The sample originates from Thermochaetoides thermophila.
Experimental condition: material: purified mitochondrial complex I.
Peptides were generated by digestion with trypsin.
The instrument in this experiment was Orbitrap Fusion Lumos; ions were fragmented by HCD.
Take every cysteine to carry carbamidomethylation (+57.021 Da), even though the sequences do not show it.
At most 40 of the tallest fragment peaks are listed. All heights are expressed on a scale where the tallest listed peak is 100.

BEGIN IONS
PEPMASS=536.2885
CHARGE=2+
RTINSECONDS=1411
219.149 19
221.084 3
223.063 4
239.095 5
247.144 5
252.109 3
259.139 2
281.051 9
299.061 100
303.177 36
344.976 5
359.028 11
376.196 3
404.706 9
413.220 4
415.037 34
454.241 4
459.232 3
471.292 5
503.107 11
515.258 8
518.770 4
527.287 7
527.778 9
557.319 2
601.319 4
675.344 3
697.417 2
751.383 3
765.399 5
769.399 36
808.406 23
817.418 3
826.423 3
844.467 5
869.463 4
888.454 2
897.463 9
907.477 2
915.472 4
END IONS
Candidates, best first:
* FVGPRPDGAR 98%
Mods: none; Chemical formula: C47H74N16O13; Bond coverage: 5 of 9; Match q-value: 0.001; Protein match: Peptide hydrolase (CTHT_0068250, G0SH07); Protein positions: 362-371; Taxon: Chaetomium thermophilum; Precursor neutral mass: 1070.562 Da
Ion assignments: a2 at 219.149 | b2 at 247.144 | y3 at 303.177 | b7-18^2+ at 376.196 | b8-18^2+ at 404.706 | y8^2+ at 413.220 | y9-17^2+ at 454.241 | y5 at 515.258 | precursor-18^2+ at 527.287 | precursor-17^2+ at 527.778 | b5 at 557.319 | b7-18 at 751.383 | b7 at 769.399 | b8-18 at 808.406 | b8 at 826.423 | a9 at 869.463 | b9 at 897.463 | y9-17 at 907.477